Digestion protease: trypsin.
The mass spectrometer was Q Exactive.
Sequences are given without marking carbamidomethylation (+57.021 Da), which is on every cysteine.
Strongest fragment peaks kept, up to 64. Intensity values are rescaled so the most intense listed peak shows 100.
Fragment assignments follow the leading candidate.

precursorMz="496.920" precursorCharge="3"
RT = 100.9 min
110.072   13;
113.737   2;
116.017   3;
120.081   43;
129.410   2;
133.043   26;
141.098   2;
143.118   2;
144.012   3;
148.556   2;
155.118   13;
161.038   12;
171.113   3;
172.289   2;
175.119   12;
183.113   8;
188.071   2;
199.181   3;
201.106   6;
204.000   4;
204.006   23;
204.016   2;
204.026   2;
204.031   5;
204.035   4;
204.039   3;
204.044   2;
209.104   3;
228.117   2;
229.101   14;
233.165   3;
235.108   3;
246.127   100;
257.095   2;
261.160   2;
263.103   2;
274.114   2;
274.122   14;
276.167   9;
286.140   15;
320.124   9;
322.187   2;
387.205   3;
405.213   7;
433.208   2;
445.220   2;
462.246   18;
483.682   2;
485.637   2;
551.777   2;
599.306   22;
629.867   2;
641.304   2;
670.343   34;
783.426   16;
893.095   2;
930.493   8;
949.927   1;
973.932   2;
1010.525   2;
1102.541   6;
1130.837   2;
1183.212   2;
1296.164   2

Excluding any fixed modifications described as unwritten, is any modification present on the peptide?
No, none.

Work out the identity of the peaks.
| m/z | ion |
|---|---|
| 110.072 | Imm-H |
| 120.081 | Imm-F |
| 133.043 | a1 |
| 143.118 | internal-LG-CO |
| 171.113 | internal-LG |
| 175.119 | y1 |
| 209.104 | internal-AH |
| 233.165 | internal-FL-CO |
| 235.108 | internal-DF-CO |
| 246.127 | a2 |
| 261.160 | internal-FL |
| 263.103 | internal-DF |
| 274.122 | b2 |
| 276.167 | y2 |
| 286.140 | internal-LGD |
| 320.124 | internal-GDF |
| 322.187 | internal-LAH |
| 387.205 | b3 |
| 433.208 | internal-LGDF |
| 445.220 | y3-NH3 |
| 462.246 | y3 |
| 551.777 | y9(2+) |
| 599.306 | y4 |
| 670.343 | y5 |
| 783.426 | y6 |
| 930.493 | y7 |
| 1102.541 | y9 |

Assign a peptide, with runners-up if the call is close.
{"CLLGDFLAHWTR": "very strong, 99%"}